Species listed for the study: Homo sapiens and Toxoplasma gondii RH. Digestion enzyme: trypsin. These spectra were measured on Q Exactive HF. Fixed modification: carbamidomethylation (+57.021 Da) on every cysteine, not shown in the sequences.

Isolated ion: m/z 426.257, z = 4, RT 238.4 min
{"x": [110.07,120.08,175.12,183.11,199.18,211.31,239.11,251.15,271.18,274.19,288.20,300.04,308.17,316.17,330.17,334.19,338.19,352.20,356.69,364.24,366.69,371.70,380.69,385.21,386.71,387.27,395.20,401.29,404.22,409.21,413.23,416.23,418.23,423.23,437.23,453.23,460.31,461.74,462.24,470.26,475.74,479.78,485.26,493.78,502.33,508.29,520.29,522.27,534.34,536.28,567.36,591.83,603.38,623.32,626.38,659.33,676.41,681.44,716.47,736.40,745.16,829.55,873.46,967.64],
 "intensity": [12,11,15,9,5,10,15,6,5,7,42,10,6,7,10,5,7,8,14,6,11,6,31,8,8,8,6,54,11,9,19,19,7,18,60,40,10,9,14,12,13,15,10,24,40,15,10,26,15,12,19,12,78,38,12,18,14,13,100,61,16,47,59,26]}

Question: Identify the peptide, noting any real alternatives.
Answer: ITHVGLDHLLTTLIR [99%]

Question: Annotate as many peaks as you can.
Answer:
ion	m/z
imm H	110.07
y1	175.12
int TH	239.11
int HL	251.15
y2-NH3	271.18
y2	288.20
b3-H2O	334.19
b3	352.20
int HLL	364.24
int VGLD	385.21
y3	401.29
b8++	437.23
b9++	493.78
y4	502.33
b5	508.29
b11-H2O++	591.83
y5	603.38
y11++	626.38
y6	716.47
b7	736.40
y7	829.55
b8	873.46

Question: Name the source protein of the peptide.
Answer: Transmembrane protein (TGVEG_237290, V4YS05, Toxoplasma gondii), residues 396 to 410 (shared; other genes: 1).

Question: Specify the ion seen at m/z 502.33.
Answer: What appears at m/z 502.33 is y4, namely the last 4 residues (TLIR), charge 1+.